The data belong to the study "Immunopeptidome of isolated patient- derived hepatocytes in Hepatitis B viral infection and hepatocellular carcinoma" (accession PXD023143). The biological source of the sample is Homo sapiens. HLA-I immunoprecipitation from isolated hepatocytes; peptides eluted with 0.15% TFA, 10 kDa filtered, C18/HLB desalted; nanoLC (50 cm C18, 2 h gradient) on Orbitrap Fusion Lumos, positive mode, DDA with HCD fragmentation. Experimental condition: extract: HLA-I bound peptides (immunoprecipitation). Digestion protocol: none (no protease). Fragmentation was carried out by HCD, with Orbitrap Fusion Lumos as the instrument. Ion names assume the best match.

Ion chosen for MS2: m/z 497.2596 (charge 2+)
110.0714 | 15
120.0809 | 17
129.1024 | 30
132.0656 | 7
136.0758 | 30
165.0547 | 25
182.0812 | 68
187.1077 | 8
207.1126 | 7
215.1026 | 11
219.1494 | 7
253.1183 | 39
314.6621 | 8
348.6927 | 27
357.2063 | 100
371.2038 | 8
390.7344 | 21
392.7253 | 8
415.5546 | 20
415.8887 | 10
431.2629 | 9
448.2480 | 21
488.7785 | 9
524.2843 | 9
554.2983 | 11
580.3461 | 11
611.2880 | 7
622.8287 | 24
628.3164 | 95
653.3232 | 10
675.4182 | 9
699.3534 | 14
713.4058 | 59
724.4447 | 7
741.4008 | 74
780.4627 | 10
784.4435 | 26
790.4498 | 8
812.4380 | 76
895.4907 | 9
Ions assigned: 182.0812 = y1 +Y, 253.1183 = y2 +A, 628.3164 = b6, 314.6621 = b6++, 741.4008 = b7 +I, 371.2038 = b7++, 812.4380 = b8 +A, 611.2880 = b6-NH3, 713.4058 = a7, 784.4435 = a8, 187.1077 = SV internal, 136.0758 = imm. Y
Sequence: GSVRNNIAY
ID confidence: 90%
PTMs: none; Formula: C42H68N14O14; Precursor mass error: +0.7 ppm; Matched intensity: 52%; Bond coverage: 3 of 8; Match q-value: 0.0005; Organism: Homo sapiens; Residues the ladder does not order: G1-N6